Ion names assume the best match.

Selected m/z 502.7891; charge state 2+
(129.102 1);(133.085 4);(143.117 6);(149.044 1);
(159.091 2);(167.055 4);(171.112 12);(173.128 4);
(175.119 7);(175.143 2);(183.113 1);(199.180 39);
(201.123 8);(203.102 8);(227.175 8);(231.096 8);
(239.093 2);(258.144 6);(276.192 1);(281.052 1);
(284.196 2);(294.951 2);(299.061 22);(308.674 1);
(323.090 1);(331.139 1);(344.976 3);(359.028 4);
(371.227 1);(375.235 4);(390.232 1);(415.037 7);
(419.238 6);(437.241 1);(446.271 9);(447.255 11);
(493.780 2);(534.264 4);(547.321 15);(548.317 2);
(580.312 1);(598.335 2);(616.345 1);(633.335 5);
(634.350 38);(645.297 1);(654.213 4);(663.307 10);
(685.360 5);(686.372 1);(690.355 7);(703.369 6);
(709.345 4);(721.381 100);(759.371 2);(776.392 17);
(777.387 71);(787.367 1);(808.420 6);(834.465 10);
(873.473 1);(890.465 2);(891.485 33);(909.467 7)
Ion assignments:
y1+	175.12
y3+	375.24
y4+	446.27
y5+	547.32
y6+	634.35
y7+	721.38
y8+	834.47
y9+	891.49
b2+	171.11
b3+	284.20
b4+	371.23
y6-H2O+	616.35
y6-H2O++	308.67
y7-H2O+	703.37
y9-H2O+	873.47
y9-H2O++	437.24
a2+	143.12
parent-H2O++	493.78
internal IS-CO	173.13
internal IS-H2O	183.11
internal IS	201.12
internal GIS	258.14
Putative peptide: LGISSTASLR
P(correct): 0.99
Modified residues: none; Formula: C42H77N13O15; Mass error: -2.5 ppm; Matched intensity: 48%; Backbone bonds with an ion: 8 of 9; Neutral mass: 1003.564 Da

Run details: Source species: Homo sapiens. Tandem mass spectra were obtained by HCD.